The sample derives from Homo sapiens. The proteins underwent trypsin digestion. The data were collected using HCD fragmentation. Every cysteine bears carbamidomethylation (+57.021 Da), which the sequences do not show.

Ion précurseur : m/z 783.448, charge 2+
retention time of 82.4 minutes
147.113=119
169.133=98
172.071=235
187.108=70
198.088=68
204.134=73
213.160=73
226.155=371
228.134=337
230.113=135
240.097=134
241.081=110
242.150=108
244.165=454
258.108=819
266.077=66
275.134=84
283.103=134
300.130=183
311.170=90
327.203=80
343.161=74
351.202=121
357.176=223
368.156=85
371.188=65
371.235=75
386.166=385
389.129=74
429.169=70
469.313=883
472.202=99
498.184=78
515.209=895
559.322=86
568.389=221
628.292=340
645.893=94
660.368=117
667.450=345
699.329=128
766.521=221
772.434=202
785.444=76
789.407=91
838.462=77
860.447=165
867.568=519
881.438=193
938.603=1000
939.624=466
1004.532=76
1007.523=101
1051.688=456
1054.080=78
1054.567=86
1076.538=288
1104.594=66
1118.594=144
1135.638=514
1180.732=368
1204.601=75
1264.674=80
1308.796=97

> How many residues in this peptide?
14 residues.

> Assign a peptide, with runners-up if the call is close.
1. [Carbamyl]-DVQEIATVVVPKPK - confident

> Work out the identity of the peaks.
{"y1": 147.113, "y2": 244.165, "y4": 469.313, "y6": 667.450, "y7": 766.521, "y8": 867.568, "y9": 938.603, "y10": 1051.688, "y11": 1180.732, "y12": 1308.796, "b2": 258.108, "b3": 386.166, "b4": 515.209, "b5": 628.292, "b6": 699.329, "y2-H2O": 226.155, "y12-H2O++": 645.893, "b2-H2O": 240.097, "b3-H2O": 368.156, "b4-NH3": 498.184, "b8-H2O": 881.438, "a2": 230.113, "int(VQ)": 228.134, "int(VQE)": 357.176}

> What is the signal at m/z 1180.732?
Identity of m/z 1180.732: y11 - the last 11 residues (EIATVVVPKPK), charge 1+.

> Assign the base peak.
m/z: 938.603 | Ion: y9 | Description: the last 9 residues (ATVVVPKPK), charge 1+

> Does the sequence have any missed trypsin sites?
No.

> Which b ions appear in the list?
b2, b3, b4, b5 and b6.